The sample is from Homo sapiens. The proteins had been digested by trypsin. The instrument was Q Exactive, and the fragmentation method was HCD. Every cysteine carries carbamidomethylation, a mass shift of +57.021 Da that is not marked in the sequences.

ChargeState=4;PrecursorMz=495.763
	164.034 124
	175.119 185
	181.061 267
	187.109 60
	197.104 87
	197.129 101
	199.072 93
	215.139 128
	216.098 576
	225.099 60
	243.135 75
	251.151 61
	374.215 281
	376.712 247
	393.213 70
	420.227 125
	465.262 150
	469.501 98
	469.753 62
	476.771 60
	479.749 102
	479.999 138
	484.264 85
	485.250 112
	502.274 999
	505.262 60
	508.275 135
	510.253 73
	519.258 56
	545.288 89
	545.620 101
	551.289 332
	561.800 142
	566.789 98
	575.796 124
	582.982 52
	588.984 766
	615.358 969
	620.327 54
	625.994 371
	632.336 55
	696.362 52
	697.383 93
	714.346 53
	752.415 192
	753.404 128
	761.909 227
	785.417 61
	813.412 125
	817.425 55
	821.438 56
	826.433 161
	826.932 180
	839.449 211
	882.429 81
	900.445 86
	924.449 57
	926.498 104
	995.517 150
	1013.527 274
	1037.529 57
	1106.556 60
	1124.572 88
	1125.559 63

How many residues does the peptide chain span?
Peptide length = 17 residues.

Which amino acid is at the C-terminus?
Arginine, R.

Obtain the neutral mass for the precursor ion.
1979.023 Da, i.e. (m/z − 1.00728) × 4.

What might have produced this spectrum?
SQLEEGREVLSHLQAQR [very strong]

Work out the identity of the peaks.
{"y1": 175.119, "y3": 374.215, "y4": 502.274, "y5": 615.358, "y6": 752.415, "y6++": 376.712, "y7": 839.449, "y7++": 420.227, "y8++": 476.771, "y12++": 697.383, "y12+++": 465.262, "y13++": 761.909, "y13+++": 508.275, "y14++": 826.433, "y14+++": 551.289, "y15+++": 588.984, "b2": 216.098, "y4-H2O": 484.264, "y4-NH3": 485.250, "y7-H2O": 821.438, "y14-H2O++": 817.425, "b2-NH3": 199.072, "internal-SH-CO": 197.104, "internal-LE-CO": 215.139, "internal-SH": 225.099, "internal-LE": 243.135, "internal-HL": 251.151, "y14++ M+1": 826.932}